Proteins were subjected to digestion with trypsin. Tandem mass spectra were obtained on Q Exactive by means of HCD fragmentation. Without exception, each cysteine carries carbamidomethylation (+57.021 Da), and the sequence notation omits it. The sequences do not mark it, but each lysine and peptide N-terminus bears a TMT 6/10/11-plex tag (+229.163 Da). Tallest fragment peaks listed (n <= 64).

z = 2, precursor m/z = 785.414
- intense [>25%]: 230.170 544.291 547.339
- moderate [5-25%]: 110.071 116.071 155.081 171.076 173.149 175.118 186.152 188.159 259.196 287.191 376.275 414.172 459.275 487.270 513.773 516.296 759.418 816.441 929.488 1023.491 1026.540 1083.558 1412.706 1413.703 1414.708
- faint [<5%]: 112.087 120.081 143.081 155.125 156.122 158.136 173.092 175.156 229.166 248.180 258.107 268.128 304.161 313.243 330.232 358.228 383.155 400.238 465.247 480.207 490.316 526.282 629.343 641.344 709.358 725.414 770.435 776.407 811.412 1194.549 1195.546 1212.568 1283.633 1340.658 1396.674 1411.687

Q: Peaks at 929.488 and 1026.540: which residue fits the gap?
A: The gap comes to 97.052. The residue that fits is proline (P), residue mass 97.053.

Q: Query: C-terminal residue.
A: Lysine (K)

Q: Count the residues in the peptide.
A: 12 residues in total.

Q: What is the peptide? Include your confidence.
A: {"GP(ox)SGPP(ox)GPDGNK": 0.90}

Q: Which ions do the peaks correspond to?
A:
| m/z | ion |
|---|---|
| 230.17 | intact tag |
| 547.34 | y3 |
| 544.29 | b4 |
| 287.19 | b1 |
| 1023.49 | b9 |
| 376.28 | y1 |
| 487.27 | b3 |
| 929.49 | y7 |
| 459.28 | a3 |
| 1026.54 | y8 |
| 513.77 | y8(2+) |
| 816.44 | y6 |
| 259.20 | a1 |
| 516.30 | a4 |
| 759.42 | y5 |
| 155.08 | internal-GP |
| 1083.56 | y9 |
| 171.08 | internal-P(ox)G |
| 641.34 | b5 |
| 465.25 | y7(2+) |
| 480.21 | internal-PP(ox)GPD |
| 811.41 | b7 |
| 143.08 | internal-P(ox)G-CO |
| 1283.63 | y11 |
| 490.32 | y2 |
| 776.41 | parent-H2O(2+) |
| 1195.55 | b11 M+1 |
| 400.24 | b2 |
| 383.16 | internal-P(ox)GPD |
| 268.13 | internal-GPP(ox) |
| 526.28 | b4-H2O |
| 1194.55 | b11 |
| 258.11 | internal-P(ox)SG |

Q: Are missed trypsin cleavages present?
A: Zero missed sites.

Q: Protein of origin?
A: Collagen alpha-2(I) chain (COL1A2, P08123), residues 610 to 621.